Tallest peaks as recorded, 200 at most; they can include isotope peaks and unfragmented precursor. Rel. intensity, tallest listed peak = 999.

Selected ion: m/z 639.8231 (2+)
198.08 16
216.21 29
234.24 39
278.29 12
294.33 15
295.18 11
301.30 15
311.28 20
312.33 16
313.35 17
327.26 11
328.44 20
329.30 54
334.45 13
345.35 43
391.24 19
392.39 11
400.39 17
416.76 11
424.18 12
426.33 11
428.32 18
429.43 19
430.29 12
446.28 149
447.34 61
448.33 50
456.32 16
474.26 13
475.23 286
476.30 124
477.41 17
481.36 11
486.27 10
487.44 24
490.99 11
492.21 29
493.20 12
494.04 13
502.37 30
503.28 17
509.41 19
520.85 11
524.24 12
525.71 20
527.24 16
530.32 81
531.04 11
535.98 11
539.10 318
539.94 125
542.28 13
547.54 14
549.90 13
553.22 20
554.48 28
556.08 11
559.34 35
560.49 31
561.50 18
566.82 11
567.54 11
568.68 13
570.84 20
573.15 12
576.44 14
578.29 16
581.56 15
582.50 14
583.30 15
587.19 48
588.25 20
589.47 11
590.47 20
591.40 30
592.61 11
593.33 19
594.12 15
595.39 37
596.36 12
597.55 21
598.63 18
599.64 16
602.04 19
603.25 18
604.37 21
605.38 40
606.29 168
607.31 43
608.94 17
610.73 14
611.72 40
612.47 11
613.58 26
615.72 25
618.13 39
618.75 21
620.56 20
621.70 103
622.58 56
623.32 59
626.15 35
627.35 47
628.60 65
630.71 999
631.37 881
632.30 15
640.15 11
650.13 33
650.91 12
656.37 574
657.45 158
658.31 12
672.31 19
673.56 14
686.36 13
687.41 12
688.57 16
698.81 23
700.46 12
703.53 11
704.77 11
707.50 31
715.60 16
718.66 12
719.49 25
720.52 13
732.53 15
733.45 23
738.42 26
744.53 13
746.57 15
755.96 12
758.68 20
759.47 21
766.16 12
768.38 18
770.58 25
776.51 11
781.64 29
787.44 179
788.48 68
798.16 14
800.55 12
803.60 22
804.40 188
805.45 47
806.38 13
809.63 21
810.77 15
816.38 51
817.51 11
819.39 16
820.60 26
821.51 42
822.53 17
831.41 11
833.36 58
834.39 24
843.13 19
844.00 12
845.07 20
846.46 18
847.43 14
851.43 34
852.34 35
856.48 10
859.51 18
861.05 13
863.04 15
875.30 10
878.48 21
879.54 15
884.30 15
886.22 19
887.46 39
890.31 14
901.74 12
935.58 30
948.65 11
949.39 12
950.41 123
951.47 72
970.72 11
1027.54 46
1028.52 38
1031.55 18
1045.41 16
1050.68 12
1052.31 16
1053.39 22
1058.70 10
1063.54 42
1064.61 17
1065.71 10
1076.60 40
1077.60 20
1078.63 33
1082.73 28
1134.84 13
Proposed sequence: QSIYMPLPDSK, secure
Modified residues: none | Calculated monoisotopic mass: 1277.6326 Da | Share of listed intensity explained: 42% | Bond coverage: 7 of 10 | Measured neutral mass: 1277.632 Da | Order not shown by the fragments: Q1-S2, P8-D9, S10-K11
Fragment annotation: 234.24 (y2); 311.28 (b3-H2O); 329.30 (b3); 446.28 (y4); 447.34 (y4 isotope); 475.23 (b4-NH3); 476.30 (b4-NH3 isotope); 492.21 (b4); 493.20 (b4 isotope); 559.34 (y5); 605.38 (b5-H2O); 606.29 (b5-NH3); 607.31 (b5-NH3 isotope); 623.32 (b5); 630.71 (p-H2O(2+)); 656.37 (y6); 657.45 (y6 isotope); 787.44 (y7); 788.48 (y7 isotope); 816.38 (b7-NH3); 817.51 (b7-NH3 isotope); 833.36 (b7); 834.39 (b7 isotope); 950.41 (y8); 951.47 (y8 isotope); 1027.54 (b9-H2O); 1063.54 (y9); 1064.61 (y9 isotope)

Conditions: Organisms in this study: Bathymodiolus thermophilus and Bathymodiolus azoricus. Sample details: material: gill tissue. The protease here was trypsin. Fragments were measured at unit resolution, so match them within 0.5 m/z.